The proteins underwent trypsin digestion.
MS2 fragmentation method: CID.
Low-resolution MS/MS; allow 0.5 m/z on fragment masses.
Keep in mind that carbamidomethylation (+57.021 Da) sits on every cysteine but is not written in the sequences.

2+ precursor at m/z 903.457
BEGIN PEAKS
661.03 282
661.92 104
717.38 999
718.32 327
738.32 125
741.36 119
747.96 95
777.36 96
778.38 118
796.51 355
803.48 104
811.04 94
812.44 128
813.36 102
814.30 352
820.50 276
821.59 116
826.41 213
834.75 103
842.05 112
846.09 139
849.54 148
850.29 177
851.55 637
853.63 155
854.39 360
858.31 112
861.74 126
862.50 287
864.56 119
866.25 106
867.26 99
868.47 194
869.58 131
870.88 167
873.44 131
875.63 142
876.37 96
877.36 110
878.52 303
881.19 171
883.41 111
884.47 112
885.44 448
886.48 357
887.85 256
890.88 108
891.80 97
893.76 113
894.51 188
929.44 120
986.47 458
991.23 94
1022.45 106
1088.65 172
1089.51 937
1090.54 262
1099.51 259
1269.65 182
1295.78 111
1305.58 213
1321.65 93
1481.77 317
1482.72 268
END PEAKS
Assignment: VPQPDGIIGPDPYYFK
Probability: 90%
Alternatives: none close
Calculated mass: 1804.9036 Da | Bonds covered: 7 of 15 | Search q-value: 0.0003 | Observed mass: 1804.899 Da | Residues the ladder does not order: P2-Q3, P4-D5, G6-I7, P10-D11, P12-K16
Labelled peaks: 717.38 (y5), 929.44 (y7 +PD), 986.47 (y8 +G), 1099.51 (y9 +I), 1269.65 (y11 +GI), 1481.77 (y13 +PD), 741.36 (y13++), 854.39 (y15++ +PQ), 820.50 (b8), 1089.51 (b11 +GPD), 803.48 (b8-NH3), 894.51 (prec-H2O++), 718.32 (y5 isotope), 821.59 (b8 isotope), 1090.54 (b11 isotope), 1482.72 (y13 isotope)